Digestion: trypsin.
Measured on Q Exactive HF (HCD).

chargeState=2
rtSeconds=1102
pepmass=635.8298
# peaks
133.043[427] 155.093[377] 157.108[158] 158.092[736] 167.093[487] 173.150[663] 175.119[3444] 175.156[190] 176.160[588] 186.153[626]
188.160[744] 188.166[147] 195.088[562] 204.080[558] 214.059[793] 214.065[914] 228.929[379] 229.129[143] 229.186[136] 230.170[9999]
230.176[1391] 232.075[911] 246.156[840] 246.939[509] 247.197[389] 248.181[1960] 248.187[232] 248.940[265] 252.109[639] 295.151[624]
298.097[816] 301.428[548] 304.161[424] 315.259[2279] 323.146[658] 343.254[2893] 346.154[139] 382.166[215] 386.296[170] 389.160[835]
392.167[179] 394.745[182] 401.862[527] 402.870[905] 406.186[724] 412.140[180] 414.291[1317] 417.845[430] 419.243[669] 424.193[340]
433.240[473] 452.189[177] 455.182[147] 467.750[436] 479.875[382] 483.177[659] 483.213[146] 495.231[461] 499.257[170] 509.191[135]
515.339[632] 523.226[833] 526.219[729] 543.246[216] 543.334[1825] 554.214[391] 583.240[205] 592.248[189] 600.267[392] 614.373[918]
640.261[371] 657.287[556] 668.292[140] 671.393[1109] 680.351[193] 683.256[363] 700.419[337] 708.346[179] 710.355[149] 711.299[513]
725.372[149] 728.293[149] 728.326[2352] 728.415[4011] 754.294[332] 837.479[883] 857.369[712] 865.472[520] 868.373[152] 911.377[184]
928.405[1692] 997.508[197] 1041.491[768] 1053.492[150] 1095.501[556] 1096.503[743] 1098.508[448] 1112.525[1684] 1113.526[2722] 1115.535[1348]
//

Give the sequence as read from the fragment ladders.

Precursor m/z 635.8298 at 2+ works out to 1269.645 Da neutral mass.

y series, read from the C-terminus, starting from water plus a proton (19.018):
y1 175.119: +156.101 = R
y2 246.156: +71.037 = A
y3 406.186: +160.030 = C(+57.02)
y4 543.246: +137.060 = H
y5 600.267: +57.021 = G
y6 657.287: +57.020 = G
y7 728.326: +71.039 = A
y8 857.369: +129.043 = E
y9 928.405: +71.036 = A
MH+ exceeds the last y ion by 342.25, corresponding to L/I with the terminal +229.16

b-ion ladder, read starting at the N-terminus, from a single proton (1.007):
b1 343.254: +342.247 = L/I with the terminal +229.16
b2 414.291: +71.037 = A
b3 543.334: +129.043 = E
b4 614.373: +71.039 = A
b5 671.393: +57.020 = G
b6 728.415: +57.022 = G
b7 865.472: +137.057 = H
From the end of the b ladder to the whole peptide (MH+, less water): 387.17 = residues left unassigned

The peptide that matches is (tmt)-LAEAGGHC(cam)AR, with a calculated mass of 1269.645 Da. Caveat: nothing in these steps tells L from I.

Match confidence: very strong
Assigned peaks: whole tag (230.17), b6 (728.42), y1 (175.12), b1 (343.25), y7 (728.33), a1 (315.26), b3 (543.33), y9 (928.41), b2 (414.29), b5 (671.39), b4 (614.37), a7 (837.48), y2 (246.16), y3-NH3 (389.16), y1-NH3 (158.09), y4-NH3 (526.22), y3 (406.19), y8 (857.37), int AGGH (323.15), int GGH (252.11), a3 (515.34), y6 (657.29), b7 (865.47), y7-NH3 (711.30), b7²⁺ (433.24), Imm-C(cam) (133.04), y5 (600.27), y6-NH3 (640.26), a6 (700.42), y4 (543.25), y5-NH3 (583.24), y9-NH3 (911.38), int GGHC(cam) (412.14), a2 (386.30), y1-H2O (157.11), y2-NH3 (229.13)